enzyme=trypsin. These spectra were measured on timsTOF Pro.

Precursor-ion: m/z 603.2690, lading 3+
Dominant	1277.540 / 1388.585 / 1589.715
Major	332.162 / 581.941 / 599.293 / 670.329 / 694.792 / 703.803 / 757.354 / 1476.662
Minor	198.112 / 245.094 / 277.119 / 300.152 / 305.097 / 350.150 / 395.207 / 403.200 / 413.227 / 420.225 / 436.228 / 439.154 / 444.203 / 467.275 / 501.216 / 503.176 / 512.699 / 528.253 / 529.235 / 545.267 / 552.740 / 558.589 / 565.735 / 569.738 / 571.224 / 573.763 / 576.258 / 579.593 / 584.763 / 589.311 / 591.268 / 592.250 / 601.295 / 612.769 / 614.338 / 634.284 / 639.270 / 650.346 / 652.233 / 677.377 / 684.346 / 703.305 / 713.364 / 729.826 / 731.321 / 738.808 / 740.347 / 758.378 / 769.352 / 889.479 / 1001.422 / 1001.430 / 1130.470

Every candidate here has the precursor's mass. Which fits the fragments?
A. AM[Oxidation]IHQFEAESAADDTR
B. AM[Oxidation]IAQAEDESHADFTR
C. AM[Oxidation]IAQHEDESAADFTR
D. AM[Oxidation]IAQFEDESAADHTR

Selected: D, AM[Oxidation]IAQFEDESAADHTR. Compare the matched b and y ions: 4 for A, 8 for B, 8 for C and 18 for D.

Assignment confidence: 99%
Fragment matches: [(198.112, "y(3)-H2O++"), (277.119, "internal FE"), (300.152, "y(5)++"), (332.162, "b(3)+"), (403.200, "b(4)+"), (413.227, "y(3)+"), (501.216, "y(9)++"), (528.253, "y(4)+"), (565.735, "y(10)++"), (579.593, "y(15)+++"), (599.293, "y(5)+"), (639.270, "y(11)++"), (670.329, "y(6)+"), (694.792, "y(12)-NH3++"), (703.305, "y(12)++"), (729.826, "y(13)-H2O++"), (738.808, "y(13)++"), (757.354, "y(7)+"), (1001.430, "y(9)+"), (1130.470, "y(10)+"), (1277.540, "y(11)+"), (1388.585, "y(12)-NH3+"), (1476.662, "y(13)+"), (1589.715, "y(14)+")]